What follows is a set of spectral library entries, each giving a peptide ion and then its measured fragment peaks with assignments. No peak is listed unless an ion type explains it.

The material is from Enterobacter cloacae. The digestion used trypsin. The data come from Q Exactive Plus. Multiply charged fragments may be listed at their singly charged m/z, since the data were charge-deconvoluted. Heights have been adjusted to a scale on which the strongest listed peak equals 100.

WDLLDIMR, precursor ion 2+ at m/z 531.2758
	86.0972: 49 "imm L/I"
	88.0399: 2 "imm D"
	104.0536: 2 "imm M"
	112.0873: 2 "imm R-NH3"
	158.0932: 3 "y1-NH3"
	159.0921: 100 "imm W"
	175.1194: 25 "y1"
	199.1811: 4 "LL-CO internal"
	201.1240: 3 "DL-CO internal"
	227.1750: 2 "LL internal"
	229.1191: 5 "DL internal"
	245.1333: 1 "IM internal"
	274.1191: 5 "a2"
	289.1331: 9 "y2-NH3"
	302.1143: 47 "b2"
	306.1603: 11 "y2"
	342.2061: 8 "DLL internal"
	402.2180: 2 "y3-NH3"
	415.1984: 10 "b3"
	419.2446: 54 "y3"
	457.2309: 5 "DLLD internal"
	517.2452: 3 "y4-NH3"
	534.2720: 56 "y4"
	647.3561: 71 "y5"
	760.4406: 97 "y6"
	857.4532: 2 "y7-H2O"
	858.4427: 4 "y7-NH3"
	875.4677: 96 "y7"
Match probability: 99%

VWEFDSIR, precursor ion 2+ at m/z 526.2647
	84.0451: 8 "imm E-H2O"
	86.0972: 100 "imm L/I"
	88.0402: 5 "imm D"
	102.0557: 6 "imm E"
	120.0812: 56 "imm F"
	158.0933: 4 "y1-NH3"
	159.0918: 17 "imm W"
	175.1194: 24 "y1"
	258.1611: 13 "a2"
	286.1556: 8 "b2"
	375.2348: 6 "y3"
	637.3312: 14 "y5"
	748.3625: 6 "y6-H2O"
	766.3730: 39 "y6"
Match probability: 99%

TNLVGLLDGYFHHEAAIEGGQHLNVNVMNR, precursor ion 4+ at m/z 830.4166
	270.1812: 3 "LVG internal"
	301.1877: 2 "a3"
	329.1822: 29 "b3"
	420.2029: 3 "y3"
	428.2517: 3 "b4"
	633.3140: 7 "y5"
	732.3830: 5 "y6"
	846.4249: 23 "y7"
	959.5042: 20 "y8"
	1096.5686: 18 "y9"
	1247.1053: 2 "y22^2"
	1281.6497: 2 "y11"
	1321.6503: 2 "y12-NH3"
	1338.6694: 19 "y12"
	1580.7988: 4 "y14"
	1651.8219: 9 "y15"
	1722.8727: 7 "y16"
	1988.9720: 27 "y18"
	2126.0332: 20 "y19"
	2273.1033: 14 "y20"
	2493.1885: 32 "y22"
	2608.2148: 34 "y23"
	2703.2771: 3 "y24-H2O"
	2721.2971: 44 "y24"
	2834.3816: 14 "y25"
	2873.3911: 8 "y26-H2O"
	2891.4031: 100 "y26"
	2973.4519: 7 "y27-NH3"
	2990.4697: 40 "y27"
	3103.5530: 12 "y28"
Match probability: 99%

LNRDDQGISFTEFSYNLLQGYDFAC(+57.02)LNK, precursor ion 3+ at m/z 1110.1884
	228.1352: 4 "b2"
	235.1084: 4 "SF internal"
	244.1297: 3 "y2-NH3"
	261.1568: 15 "y2"
	278.1147: 5 "YN internal"
	365.1473: 3 "SYN internal"
	374.2411: 9 "y3"
	378.1676: 3 "FTE internal"
	391.1990: 3 "YNL internal"
	465.1998: 4 "SFTE internal"
	478.2296: 5 "SYNL internal"
	512.2136: 4 "FSYN internal"
	534.2724: 27 "y4"
	605.3093: 20 "y5"
	614.2922: 16 "b5"
	742.3477: 10 "b6"
	752.3787: 22 "y6"
	799.3693: 13 "b7"
	867.4051: 24 "y7"
	878.4102: 3 "b15-H2O^2"
	884.4612: 11 "a8"
	912.4537: 48 "b8"
	981.4822: 7 "b9-H2O"
	999.4875: 12 "b9"
	1000.9699: 7 "b17^2"
	1030.4694: 18 "y8"
	1087.4894: 100 "y9"
	1118.5577: 7 "a10"
	1128.5479: 3 "b10-H2O"
	1146.5521: 20 "b10"
	1197.5366: 11 "y10-H2O"
	1198.5232: 44 "y10-NH3"
	1215.5465: 36 "y10"
	1219.6108: 3 "a11"
	1247.6064: 14 "b11"
	1328.6318: 48 "y11"
	1376.6508: 30 "b12"
	1441.7209: 13 "y12"
	1523.7164: 18 "b13"
	1555.7581: 17 "y13"
	1592.7313: 3 "b14-H2O"
	1610.7487: 9 "b14"
	1718.8241: 6 "y14"
	1745.8093: 5 "a15"
	1773.8125: 11 "b15"
	1805.8574: 7 "y15"
	1869.8540: 6 "b16-H2O"
	1887.8431: 7 "b16"
	1983.9218: 4 "b17-NH3"
	2114.0339: 4 "b18"
Match probability: 99%

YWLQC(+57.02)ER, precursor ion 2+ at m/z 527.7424
	84.0453: 7 "imm E-H2O"
	86.0972: 100 "imm L/I"
	101.0716: 5 "imm Q"
	102.0555: 10 "imm E"
	112.0875: 4 "imm R-NH3"
	136.0761: 65 "imm Y"
	158.0927: 3 "y1-NH3"
	159.0916: 13 "imm W"
	175.1194: 21 "y1"
	242.1508: 2 "LQ internal"
	322.1560: 31 "a2"
	350.1509: 22 "b2"
	447.1674: 4 "y3-NH3"
	464.1937: 9 "y3"
	574.2410: 3 "y4-H2O"
	575.2266: 4 "y4-NH3"
	592.2508: 28 "y4"
	705.3362: 97 "y5"
	891.4162: 17 "y6"
Match probability: 99%